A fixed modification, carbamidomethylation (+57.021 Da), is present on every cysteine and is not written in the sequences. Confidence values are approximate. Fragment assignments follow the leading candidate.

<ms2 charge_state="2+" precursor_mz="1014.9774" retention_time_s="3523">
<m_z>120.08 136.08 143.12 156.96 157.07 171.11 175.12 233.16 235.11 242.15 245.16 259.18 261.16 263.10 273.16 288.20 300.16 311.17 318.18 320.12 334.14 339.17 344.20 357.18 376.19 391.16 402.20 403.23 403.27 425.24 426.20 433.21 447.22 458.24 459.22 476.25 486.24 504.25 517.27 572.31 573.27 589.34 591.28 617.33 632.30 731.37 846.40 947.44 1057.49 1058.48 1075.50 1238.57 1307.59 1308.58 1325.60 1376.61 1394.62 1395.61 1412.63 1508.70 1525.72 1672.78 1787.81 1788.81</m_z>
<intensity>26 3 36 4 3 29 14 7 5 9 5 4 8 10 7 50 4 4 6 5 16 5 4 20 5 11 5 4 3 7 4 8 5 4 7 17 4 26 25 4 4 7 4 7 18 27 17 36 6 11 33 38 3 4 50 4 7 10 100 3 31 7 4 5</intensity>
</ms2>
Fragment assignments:
175.12 y1 +R
288.20 y2 +L
403.23 y3 +D
517.27 y4 +N
632.30 y5 +D
731.37 y6 +V
846.40 y7 +D
947.44 y8 +T
1075.50 y9 +Q
1238.57 y10 +Y
1325.60 y11 +S
1412.63 y12 +S
1525.72 y13 +L
1672.78 y14 +F
1787.81 y15 +D
171.11 b2 +GI
242.15 b3 +A
357.18 b4 +D
504.25 b5 +F
617.33 b6 +L
1057.49 y9-H2O
1058.48 y9-NH3
1307.59 y11-H2O
1308.58 y11-NH3
1394.62 y12-H2O
1395.61 y12-NH3
1508.70 y13-NH3
339.17 b4-H2O
486.24 b5-H2O
143.12 a2
476.25 a5
589.34 a6
233.16 int(FL-CO)
235.11 int(DF-CO)
261.16 int(FL)
263.10 int(DF)
300.16 int(IAD)
334.14 int(ADF)
376.19 int(DFL)
447.22 int(IADF)
120.08 immonium F
136.08 immonium Y
1788.81 y15 iso1
Top hit: GIADFLSSYQTDVDNDLR [high]
Modifications: none
Chemical formula: C87H133N23O33
Monoisotopic mass: 2027.9436 Da
Mass error: -1.7 ppm
Protein: Fibrinogen gamma chain (Fgg, Q8VCM7)
Protein positions: 49-66
Species: Mus musculus
Precursor neutral mass: 2027.940 Da
Residues whose order the peaks leave open: G1-I2

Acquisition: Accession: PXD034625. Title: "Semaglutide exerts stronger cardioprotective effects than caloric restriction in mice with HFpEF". Sample origin: Mus musculus. Experimental condition: material: blood plasma. Proteolysis: trypsin. Fragment ions were generated by HCD.